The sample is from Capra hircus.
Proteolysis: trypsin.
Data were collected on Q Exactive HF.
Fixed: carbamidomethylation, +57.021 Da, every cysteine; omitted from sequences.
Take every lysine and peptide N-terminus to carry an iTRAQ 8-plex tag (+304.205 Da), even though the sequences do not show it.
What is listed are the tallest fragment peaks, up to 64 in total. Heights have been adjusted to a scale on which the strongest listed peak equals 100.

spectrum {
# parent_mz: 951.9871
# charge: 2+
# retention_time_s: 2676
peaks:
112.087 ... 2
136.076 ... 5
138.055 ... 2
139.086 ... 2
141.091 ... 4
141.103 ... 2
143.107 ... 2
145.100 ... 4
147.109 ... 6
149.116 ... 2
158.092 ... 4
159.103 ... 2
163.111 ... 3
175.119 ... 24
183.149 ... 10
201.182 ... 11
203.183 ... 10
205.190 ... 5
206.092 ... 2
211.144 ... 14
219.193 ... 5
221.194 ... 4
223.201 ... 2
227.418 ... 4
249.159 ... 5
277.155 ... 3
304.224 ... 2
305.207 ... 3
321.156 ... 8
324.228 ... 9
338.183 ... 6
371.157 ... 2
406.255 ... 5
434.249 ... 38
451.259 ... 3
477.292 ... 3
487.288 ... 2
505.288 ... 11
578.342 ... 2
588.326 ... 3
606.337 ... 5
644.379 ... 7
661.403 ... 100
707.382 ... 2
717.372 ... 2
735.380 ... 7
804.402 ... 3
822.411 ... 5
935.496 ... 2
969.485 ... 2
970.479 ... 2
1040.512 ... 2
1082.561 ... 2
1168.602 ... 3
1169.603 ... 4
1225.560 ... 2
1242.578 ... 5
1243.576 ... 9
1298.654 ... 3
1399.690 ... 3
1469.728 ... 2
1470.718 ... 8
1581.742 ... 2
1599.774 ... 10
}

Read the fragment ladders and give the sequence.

The neutral mass is 1901.960 Da for the 2+ precursor at m/z 951.9871.

y ions: C-terminus first, starting mass water plus a proton (19.018):
y1 175.119: +156.101 = R
y2 338.183: +163.064 = Y
y3 451.259: +113.076 = L/I
y5 661.403: +210.144 = possibly L/I + P (order not shown)
y 1168.602: +507.199 = a gap (residues unknown)
y 1469.728: +301.126 = possibly D + W (order not shown)
End of the y ladder to MH+: 433.24 = E with the terminal +304.21

b series (read from the N-terminus; start 1.007, a proton):
b1 434.249: +433.242 = E with the terminal +304.21
b2 505.288: +71.039 = A
b3 606.337: +101.049 = T
b4 735.380: +129.043 = E
b5 822.411: +87.031 = S
b6 969.485: +147.074 = F
b7 1040.512: +71.027 = A
b9 1242.578: +202.066 = possibly A + M, or D + S (order not shown)

The steps fix EATESFA<gap 202.066><gap 210.144>LYR, where a mass stands for residues that they leave open. Each L may be isoleucine.

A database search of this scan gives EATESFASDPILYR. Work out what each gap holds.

202.066: SD, 202.059 by calculation
210.144: PI, 210.137 by calculation
The peptide's calculated mass is 1901.968 Da.

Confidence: 0.99
Fragment ions:
m/z 112.087: imm R-NH3
m/z 136.076: imm Y
m/z 158.092: y1-NH3
m/z 175.119: y1
m/z 183.149: internal-PI-CO
m/z 211.144: internal-PI
m/z 249.159: internal-LY-CO
m/z 277.155: internal-LY
m/z 321.156: y2-NH3
m/z 324.228: internal-PIL
m/z 338.183: y2
m/z 371.157: internal-ASDP
m/z 406.255: a1
m/z 434.249: b1
m/z 451.259: y3
m/z 477.292: a2
m/z 487.288: b2-H2O
m/z 505.288: b2
m/z 578.342: a3
m/z 588.326: b3-H2O
m/z 606.337: b3
m/z 644.379: y5-NH3
m/z 661.403: y5
m/z 707.382: a4
m/z 717.372: b4-H2O
m/z 735.380: b4
m/z 804.402: b5-H2O
m/z 822.411: b5
m/z 969.485: b6
m/z 1040.512: b7
m/z 1168.602: y10
m/z 1169.603: y10 iso1
m/z 1242.578: b9
m/z 1469.728: y13